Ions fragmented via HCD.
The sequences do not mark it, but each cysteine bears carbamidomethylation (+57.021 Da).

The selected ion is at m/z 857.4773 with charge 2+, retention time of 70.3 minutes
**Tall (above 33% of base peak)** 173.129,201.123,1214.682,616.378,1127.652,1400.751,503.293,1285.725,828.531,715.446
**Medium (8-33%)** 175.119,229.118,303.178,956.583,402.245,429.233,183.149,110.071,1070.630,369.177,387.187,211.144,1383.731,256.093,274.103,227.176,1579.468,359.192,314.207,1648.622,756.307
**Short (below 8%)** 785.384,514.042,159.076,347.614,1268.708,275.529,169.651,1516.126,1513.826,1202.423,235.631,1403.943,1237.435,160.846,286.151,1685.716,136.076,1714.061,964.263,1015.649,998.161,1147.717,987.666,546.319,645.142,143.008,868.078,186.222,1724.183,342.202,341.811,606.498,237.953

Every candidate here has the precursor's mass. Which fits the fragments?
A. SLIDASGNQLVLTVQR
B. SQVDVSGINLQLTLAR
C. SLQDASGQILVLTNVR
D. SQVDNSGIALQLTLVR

Candidate A: SLIDASGNQLVLTVQR.

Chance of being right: 0.99
Annotated peaks:
159.076  int AS
173.129  a2
175.119  y1
201.123  b2
227.176  int LI
229.118  int ID
256.093  int DAS-H2O
274.103  int DAS
286.151  y2-NH3
303.178  y2
314.207  b3
342.202  int LID
387.187  int IDAS
402.245  y3
429.233  b4
503.293  y4
616.378  y5
715.446  y6
828.531  y7
956.583  y8
1070.630  y9
1127.652  y10
1214.682  y11
1285.725  y12
1383.731  y13-NH3
1400.751  y13
1513.826  y14